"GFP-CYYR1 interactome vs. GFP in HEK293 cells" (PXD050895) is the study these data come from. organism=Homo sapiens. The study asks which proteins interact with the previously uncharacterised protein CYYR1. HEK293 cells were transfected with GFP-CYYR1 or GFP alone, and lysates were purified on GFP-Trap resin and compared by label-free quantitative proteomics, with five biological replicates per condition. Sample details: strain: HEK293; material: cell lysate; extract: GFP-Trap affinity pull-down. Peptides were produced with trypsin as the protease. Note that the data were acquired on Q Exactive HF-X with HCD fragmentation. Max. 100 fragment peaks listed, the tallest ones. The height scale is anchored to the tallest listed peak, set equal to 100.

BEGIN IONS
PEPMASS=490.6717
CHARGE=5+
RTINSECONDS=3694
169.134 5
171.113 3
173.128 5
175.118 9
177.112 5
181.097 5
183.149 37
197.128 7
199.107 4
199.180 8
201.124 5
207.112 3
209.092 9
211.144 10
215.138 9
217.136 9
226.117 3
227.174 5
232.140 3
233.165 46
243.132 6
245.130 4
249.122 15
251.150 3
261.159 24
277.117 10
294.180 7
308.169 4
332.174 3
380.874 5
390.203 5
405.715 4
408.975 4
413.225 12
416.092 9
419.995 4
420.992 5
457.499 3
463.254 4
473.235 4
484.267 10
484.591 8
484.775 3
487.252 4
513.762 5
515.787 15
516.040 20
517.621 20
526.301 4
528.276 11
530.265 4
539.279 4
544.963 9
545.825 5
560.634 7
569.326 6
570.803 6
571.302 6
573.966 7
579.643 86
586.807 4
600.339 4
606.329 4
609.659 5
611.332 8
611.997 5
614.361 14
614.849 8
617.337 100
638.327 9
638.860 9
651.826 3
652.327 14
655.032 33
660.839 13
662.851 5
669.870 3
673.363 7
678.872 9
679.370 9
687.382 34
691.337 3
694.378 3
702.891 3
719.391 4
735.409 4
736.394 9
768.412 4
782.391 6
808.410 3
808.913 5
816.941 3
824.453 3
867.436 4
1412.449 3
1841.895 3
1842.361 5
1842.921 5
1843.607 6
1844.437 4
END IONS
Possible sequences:
  IFEPILGEGRAEAVLLRGDHTR - 0.99
Calculated monoisotopic mass: 2448.3237 Da
Mass error: -0.7 ppm
Explained intensity: 50%
Backbone bonds with an ion: 10 of 21
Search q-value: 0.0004
Protein: DNA polymerase delta catalytic subunit (POLD1, P28340)
Protein positions: 969-990
Species: Homo sapiens
Stretches of unproven order: I1-F2, G9-E12, A13-D19, H20-T21
Ions assigned: 171.113 (int(LG)), 175.118 (y1), 183.149 (int(PI-28)), 199.180 (int(IL-28)), 211.144 (int(PI)), 227.174 (int(IL)), 233.165 (a2), 249.122 (int(FE-28)), 261.159 (b2), 277.117 (int(FE)), 390.203 (b3), 413.225 (y3), 487.252 (b4), 517.621 (y14^3), 560.634 (y15^3), 569.326 (y10^2), 579.643 (y16^3), 600.339 (b5), 617.337 (y17^3), 655.032 (y18^3), 687.382 (y19^3)